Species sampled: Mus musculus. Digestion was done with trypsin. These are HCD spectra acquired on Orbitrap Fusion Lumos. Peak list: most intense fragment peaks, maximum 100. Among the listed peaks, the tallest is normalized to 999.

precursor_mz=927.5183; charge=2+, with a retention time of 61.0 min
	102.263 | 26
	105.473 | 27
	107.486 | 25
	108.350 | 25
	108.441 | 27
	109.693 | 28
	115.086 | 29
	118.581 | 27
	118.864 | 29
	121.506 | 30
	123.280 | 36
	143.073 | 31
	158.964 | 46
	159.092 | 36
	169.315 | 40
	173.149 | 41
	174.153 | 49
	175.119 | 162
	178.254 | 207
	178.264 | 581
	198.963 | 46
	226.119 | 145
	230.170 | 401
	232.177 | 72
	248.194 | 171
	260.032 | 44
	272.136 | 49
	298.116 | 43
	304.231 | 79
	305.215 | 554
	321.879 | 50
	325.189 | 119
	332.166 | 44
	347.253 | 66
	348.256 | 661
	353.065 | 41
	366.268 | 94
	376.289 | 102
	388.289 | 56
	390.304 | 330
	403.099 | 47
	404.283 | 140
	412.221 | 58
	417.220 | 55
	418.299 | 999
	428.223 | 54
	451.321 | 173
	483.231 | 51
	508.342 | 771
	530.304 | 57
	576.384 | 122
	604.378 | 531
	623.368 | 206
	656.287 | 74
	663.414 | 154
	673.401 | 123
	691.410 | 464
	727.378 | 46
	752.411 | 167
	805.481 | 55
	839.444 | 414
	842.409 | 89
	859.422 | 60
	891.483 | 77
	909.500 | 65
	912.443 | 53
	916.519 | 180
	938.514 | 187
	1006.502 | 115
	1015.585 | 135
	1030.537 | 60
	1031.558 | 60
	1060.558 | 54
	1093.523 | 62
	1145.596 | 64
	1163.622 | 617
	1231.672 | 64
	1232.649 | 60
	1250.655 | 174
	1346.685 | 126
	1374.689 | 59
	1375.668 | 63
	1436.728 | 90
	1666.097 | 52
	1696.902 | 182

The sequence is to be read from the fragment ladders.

The precursor at m/z 927.5183 with charge 2+ has a neutral mass of 1853.022 Da.

Reading from the C-terminal end, the y series starts at water plus a proton (19.018):
y1 451.321: +432.303 = K(+304.21)
y2 508.342: +57.021 = G
y3 623.368: +115.026 = D
y4 752.411: +129.043 = E
y5 839.444: +87.033 = S
y6 938.514: +99.070 = V
y8 1163.622: +225.108 = maybe P + Q; order not shown
y9 1250.655: +87.033 = S
y10 1436.728: +186.073 = W
The last y ion falls 417.30 short of MH+, which corresponds to L/I with the terminal +304.21

b series (read from the N-terminus; start 1.007, a proton):
b1 418.299: +417.292 = L/I with the terminal +304.21
b2 604.378: +186.079 = W
b3 691.410: +87.032 = S
b5 916.519: +225.109 = maybe P + Q; order not shown
b6 1015.585: +99.066 = V
b8 1231.672: +216.087 = maybe D + T, or E + S; order not shown
b9 1346.685: +115.013 = D
Spacing between the final b ion and MH+ minus water: 489.33 = maybe G + K(+304.21); order not shown

So far the sequence reads (+304.21)-LWS<225.109>VSEDGK(+304.21), with masses in place of the unread parts. I and L are not distinguished.

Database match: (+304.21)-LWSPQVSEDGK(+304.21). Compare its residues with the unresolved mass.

Gap 225.109 -> PQ (225.111)
Its calculated mass is 1853.018 Da, and the precursor gives 1853.022.

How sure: very strong, 99%
Annotated peaks: 159.092 imm W, 226.119 int. PQ, 305.215 tag ion, 325.189 int. PQV, 390.304 a1, 412.221 int. SPQV, 418.299 b1, 451.321 y1, 508.342 y2, 576.384 a2, 604.378 b2, 623.368 y3, 656.287 int. PQVSED, 663.414 a3, 673.401 b3-H2O, 691.410 b3, 752.411 y4, 839.444 y5, 916.519 b5, 938.514 y6, 1015.585 b6, 1163.622 y8, 1231.672 b8, 1232.649 y9-H2O, 1250.655 y9, 1346.685 b9, 1436.728 y10